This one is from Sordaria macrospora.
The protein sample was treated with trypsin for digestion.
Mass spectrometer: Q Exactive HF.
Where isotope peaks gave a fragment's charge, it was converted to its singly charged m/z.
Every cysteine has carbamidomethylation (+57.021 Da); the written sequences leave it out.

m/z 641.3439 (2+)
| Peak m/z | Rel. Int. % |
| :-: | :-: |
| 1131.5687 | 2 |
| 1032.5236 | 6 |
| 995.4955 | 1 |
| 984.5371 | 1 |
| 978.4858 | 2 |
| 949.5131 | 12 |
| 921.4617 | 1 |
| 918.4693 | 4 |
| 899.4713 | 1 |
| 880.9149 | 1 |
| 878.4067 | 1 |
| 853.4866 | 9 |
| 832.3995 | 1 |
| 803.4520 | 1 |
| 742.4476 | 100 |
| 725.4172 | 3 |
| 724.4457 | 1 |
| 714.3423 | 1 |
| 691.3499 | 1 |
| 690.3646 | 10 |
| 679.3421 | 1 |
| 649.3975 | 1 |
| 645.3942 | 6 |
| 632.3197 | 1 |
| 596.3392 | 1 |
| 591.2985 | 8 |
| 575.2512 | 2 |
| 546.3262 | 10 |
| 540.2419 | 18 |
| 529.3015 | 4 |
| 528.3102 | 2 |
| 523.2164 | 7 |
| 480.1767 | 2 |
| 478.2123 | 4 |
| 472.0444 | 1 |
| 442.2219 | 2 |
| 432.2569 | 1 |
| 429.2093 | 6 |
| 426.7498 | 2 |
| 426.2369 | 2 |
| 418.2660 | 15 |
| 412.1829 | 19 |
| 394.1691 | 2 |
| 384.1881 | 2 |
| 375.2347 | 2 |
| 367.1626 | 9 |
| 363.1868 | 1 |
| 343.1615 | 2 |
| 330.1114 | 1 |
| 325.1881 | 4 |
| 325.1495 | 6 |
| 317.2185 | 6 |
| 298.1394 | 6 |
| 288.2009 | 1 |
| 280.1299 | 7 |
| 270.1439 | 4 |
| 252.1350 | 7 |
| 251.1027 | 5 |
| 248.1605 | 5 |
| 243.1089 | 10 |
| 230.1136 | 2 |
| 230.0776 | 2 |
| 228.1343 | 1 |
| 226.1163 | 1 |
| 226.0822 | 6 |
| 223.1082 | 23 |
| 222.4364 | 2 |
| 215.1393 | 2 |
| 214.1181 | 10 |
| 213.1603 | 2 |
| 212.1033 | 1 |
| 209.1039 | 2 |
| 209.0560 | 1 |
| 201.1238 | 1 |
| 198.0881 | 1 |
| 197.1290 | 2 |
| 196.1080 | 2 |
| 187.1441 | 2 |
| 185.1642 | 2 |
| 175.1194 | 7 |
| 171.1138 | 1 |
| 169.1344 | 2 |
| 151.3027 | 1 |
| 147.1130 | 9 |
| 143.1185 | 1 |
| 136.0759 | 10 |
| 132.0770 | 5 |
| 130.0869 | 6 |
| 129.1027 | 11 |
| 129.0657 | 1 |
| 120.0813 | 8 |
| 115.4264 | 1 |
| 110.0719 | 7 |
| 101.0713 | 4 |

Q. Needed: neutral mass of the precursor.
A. 1280.673 Da, found by subtracting 1.00728 from the m/z and multiplying the difference by 2.

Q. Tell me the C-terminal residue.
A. Lysine, i.e. K.

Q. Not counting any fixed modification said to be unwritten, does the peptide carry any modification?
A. Yes: cyclisation to pyroglutamate on the N-terminus.

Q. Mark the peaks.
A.
| m/z | ion |
|---|---|
| 147.1130 | y1 |
| 317.2185 | y3 |
| 418.2660 | y4 |
| 546.3262 | y5 |
| 645.3942 | y6 |
| 742.4476 | y7 |
| 298.1394 | b3 |
| 412.1829 | b4 |
| 540.2419 | b5 |
| 129.1027 | y1-H2O |
| 130.0869 | y1-NH3 |
| 528.3102 | y5-H2O |
| 529.3015 | y5-NH3 |
| 725.4172 | y7-NH3 |
| 853.4866 | y8-NH3 |
| 426.7498 | y8-H2O(2+) |
| 280.1299 | b3-H2O |
| 394.1691 | b4-H2O |
| 523.2164 | b5-NH3 |
| 270.1439 | a3 |
| 384.1881 | a4 |
| 143.1185 | int(GL-CO) |
| 169.1344 | int(PV-CO) |
| 171.1138 | int(GL) |
| 197.1290 | int(PV) |
| 212.1033 | int(QT-H2O) |
| 214.1181 | int(VN) |
| 228.1343 | int(VQ) |
| 230.1136 | int(QT) |
| 243.1089 | int(NQ) |
| 325.1881 | int(QPV) |
| 426.2369 | int(PVQT) |
| 429.2093 | int(SVNQ) |
| 596.3392 | int(PVQTGL) |
| 101.0713 | immonium Q |

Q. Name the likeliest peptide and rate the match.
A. (-17.03)-QSVNQPVQTGLK
Chance of being right: 99%

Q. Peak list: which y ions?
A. y1, y3, y4, y5, y6 and y7.

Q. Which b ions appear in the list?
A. b3, b4 and b5.

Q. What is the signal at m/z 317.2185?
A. m/z 317.2185 is due to y3, that is, the last 3 residues (GLK), charge 1+.

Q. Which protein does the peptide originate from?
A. ATP synthase subunit alpha (SMACR_05959, A0A8S8ZW40), residues 181 to 192.